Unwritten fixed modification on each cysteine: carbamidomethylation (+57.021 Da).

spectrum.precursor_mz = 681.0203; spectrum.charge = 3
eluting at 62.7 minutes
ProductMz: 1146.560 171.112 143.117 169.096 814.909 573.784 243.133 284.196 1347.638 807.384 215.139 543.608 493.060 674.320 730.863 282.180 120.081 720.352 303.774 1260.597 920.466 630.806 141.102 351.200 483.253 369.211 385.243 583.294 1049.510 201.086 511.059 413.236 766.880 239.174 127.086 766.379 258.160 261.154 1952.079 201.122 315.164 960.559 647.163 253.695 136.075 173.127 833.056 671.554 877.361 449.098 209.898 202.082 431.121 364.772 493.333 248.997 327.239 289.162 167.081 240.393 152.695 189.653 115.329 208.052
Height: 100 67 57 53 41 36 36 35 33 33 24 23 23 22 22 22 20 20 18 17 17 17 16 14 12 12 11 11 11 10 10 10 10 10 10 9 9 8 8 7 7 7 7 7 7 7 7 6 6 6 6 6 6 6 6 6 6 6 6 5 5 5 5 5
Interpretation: AVLEPALSNPEISHFFNR
Confidence in the match: 99%
Chemical formula: C93H141N25O27
Calculated monoisotopic mass: 2040.0429 Da
Bond coverage: 14 of 17
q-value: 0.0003
Fragment annotation: y2 (289.162); y4 (583.294); y5 (720.352); y6 (807.384); y7 (920.466); y8 (1049.510); y9 (1146.560); y9^2 (573.784); y10 (1260.597); y10^2 (630.806); y11 (1347.638); y11^2 (674.320); y12^2 (730.863); y13^2 (766.379); y14^2 (814.909); b2 (171.112); b3 (284.196); b4 (413.236); a2 (143.117); a4 (385.243); int PA-CO (141.102); int PA (169.096); int LS-CO (173.127); int LS (201.122); int SN (202.082); int LE-CO (215.139); int LE (243.133); int PAL (282.180); int LSN (315.164); int PALS (369.211); int PALSN (483.253); Imm-F (120.081); y13^2 iso1 (766.880)

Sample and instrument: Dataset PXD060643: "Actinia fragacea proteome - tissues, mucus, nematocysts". Species: Actinia fragacea. Digested with trypsin. The fragmentation method was HCD, and the measurements were made on Q Exactive HF.